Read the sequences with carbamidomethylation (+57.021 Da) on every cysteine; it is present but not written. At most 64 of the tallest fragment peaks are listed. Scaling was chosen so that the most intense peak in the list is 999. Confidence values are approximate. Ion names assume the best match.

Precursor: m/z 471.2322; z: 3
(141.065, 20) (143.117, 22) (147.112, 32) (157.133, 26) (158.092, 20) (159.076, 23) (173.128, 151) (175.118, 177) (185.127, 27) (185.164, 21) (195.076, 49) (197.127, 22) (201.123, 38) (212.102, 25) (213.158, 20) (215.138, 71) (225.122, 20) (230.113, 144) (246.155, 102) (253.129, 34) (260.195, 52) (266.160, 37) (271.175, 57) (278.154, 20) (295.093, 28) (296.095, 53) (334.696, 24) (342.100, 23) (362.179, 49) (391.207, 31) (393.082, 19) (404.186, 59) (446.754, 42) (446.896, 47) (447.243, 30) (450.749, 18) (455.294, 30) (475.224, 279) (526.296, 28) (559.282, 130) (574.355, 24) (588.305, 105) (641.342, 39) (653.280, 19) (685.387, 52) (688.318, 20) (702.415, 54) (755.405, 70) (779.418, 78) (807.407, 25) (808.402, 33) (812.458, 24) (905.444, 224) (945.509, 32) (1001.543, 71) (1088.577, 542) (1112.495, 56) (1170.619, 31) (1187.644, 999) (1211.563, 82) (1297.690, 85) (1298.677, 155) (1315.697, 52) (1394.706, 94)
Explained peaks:
| m/z | ion |
|---|---|
| 175.118 | y1 |
| 246.155 | y2 |
| 559.282 | y5 |
| 688.318 | y6 |
| 1112.495 | y10 |
| 1211.563 | y11 |
| 201.123 | b2 |
| 158.092 | y1-NH3 |
| 404.186 | y7-H2O++ |
| 173.128 | a2 |
Likeliest peptide: SIVATDHEPTDAR 99%
Calculated monoisotopic mass: 1410.6739 Da; Matched intensity: 16%; Bond coverage: 6 of 12; Organism: Homo sapiens; Precursor neutral mass: 1410.675 Da; Residues whose order the peaks leave open: S1-I2, A4-H7, P9-D11

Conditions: The specimen is from Homo sapiens. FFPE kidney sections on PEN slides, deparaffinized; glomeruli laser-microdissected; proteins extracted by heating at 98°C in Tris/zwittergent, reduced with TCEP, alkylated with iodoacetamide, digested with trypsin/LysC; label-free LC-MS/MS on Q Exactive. Enzyme: trypsin. Acquired on Q Exactive.